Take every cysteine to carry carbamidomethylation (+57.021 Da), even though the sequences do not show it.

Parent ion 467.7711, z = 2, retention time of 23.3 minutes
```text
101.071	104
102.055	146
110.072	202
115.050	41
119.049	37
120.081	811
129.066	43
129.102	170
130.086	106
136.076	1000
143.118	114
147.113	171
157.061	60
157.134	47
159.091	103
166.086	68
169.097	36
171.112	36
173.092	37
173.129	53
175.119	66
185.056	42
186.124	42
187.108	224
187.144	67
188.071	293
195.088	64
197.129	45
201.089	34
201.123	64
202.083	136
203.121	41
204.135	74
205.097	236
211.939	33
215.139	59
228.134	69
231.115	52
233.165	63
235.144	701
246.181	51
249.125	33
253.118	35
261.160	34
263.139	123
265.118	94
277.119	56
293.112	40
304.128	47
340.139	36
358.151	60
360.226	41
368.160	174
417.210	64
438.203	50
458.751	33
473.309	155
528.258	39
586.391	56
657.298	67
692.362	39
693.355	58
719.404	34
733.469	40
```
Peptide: SNFILNVK - 95%
Formula: C43H71N11O12; Calculated mass: 933.5284 Da; Precursor error: -0.8 ppm; Backbone bonds with an ion: 6 of 7; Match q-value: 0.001; Species: Saccharomyces cerevisiae; Residues the ladder does not order: S1-N2
Annotation: imm. F = 120.081, y1 = 147.113, y1-H2O = 129.102, y4 = 473.309, b2 = 202.083, y1-NH3 = 130.086, y5 = 586.391, y2 = 246.181, b2-NH3 = 185.056, y3 = 360.226, y6 = 733.469

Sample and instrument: This sample is of Saccharomyces cerevisiae origin. Experimental condition: material: affinity-purified protein complexes from cell lysate; medium: YPD rich medium; time: grown to OD600 1.0; extract: anti-FLAG or IgG bead affinity purification, on-bead trypsin digest. Proteins were subjected to digestion with trypsin. The measurements used Q Exactive HF as the mass spectrometer and HCD for fragmentation.